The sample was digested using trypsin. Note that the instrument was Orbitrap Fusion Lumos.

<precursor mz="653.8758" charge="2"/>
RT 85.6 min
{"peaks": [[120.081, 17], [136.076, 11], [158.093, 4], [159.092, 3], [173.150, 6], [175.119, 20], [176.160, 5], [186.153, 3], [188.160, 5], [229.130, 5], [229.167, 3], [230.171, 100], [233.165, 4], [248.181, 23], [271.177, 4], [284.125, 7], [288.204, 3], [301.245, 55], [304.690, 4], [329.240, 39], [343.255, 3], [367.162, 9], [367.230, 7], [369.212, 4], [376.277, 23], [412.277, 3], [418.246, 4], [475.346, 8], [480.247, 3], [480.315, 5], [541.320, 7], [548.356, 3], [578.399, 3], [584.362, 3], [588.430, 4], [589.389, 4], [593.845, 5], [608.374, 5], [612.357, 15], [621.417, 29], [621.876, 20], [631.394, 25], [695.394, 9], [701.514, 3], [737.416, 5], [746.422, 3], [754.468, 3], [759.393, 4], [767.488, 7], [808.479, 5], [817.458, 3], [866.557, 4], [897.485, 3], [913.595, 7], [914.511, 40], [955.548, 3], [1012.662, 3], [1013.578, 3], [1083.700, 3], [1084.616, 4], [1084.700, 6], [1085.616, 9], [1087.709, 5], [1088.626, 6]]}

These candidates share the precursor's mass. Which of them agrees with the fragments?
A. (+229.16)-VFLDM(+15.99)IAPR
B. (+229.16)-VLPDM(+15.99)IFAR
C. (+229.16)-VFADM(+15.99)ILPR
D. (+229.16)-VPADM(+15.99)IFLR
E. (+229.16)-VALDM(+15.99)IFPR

The answer is D. b and y ions matched to peaks: 3 for A, 3 for B, 2 for C, 7 for D and 2 for E.

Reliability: confident
Ion assignments:
  175.119 y1
  288.204 y2
  548.356 y4
  695.394 y5
  329.240 b1
  612.357 b4
  759.393 b5
  158.093 y1-NH3
  271.177 y2-NH3
  418.246 y3-NH3
  631.394 y5-CH4SO
  746.422 y6-CH4SO
  817.458 y7-CH4SO
  914.511 y8-CH4SO
  808.479 b6-CH4SO
  955.548 b7-CH4SO
  301.245 a1
  584.362 a4
  621.876 precursor-CH4SO++
  284.125 internal PAD
  120.081 F immonium
  230.171 intact tag